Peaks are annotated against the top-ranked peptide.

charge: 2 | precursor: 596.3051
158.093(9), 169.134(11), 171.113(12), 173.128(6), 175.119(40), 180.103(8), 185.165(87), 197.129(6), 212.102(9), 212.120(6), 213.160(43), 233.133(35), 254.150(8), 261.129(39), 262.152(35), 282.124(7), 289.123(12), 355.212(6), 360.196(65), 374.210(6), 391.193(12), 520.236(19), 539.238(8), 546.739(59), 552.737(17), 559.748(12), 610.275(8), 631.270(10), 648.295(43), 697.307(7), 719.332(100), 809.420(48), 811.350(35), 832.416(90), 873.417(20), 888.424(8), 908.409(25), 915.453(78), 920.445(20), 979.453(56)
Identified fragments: 175.12 y1 +R | 262.15 y2 +S | 391.19 y3 +E | 520.24 y4 +E | 648.30 y5 +Q | 719.33 y6 +A | 832.42 y7 +L | 979.45 y8 +M[Oxidation] | 213.16 b2 +VI | 360.20 b3 +M[Oxidation] | 158.09 y1-NH3 | 631.27 y5-NH3 | 915.45 y8-CH4SO | 185.17 a2 | 233.13 IM[Oxidation]-CO internal | 261.13 IM[Oxidation] internal | 374.21 IM[Oxidation]L internal
Candidate sequences:
1. VIM[Oxidation]LAQEESR, 99%
Elemental formula: C49H86N14O18S | Monoisotopic mass: 1190.5965 Da | Mass error: -0.7 ppm | Matched intensity: 68% | Source protein: ATP-binding subunit of Clp protease (clpC, A0T102) | Neutral mass: 1190.596 Da | Stretches of unproven order: V1-I2

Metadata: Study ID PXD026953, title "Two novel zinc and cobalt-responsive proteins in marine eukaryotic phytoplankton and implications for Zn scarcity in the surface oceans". The sample: organism: Thalassiosira pseudonana; strain: CCMP1335; material: whole cells; treatment: cobalt added (no zinc); time: log phase; medium: EDTA-buffered trace metal seawater medium. Enzymatic digestion was performed using trypsin. The data come from Q Exactive.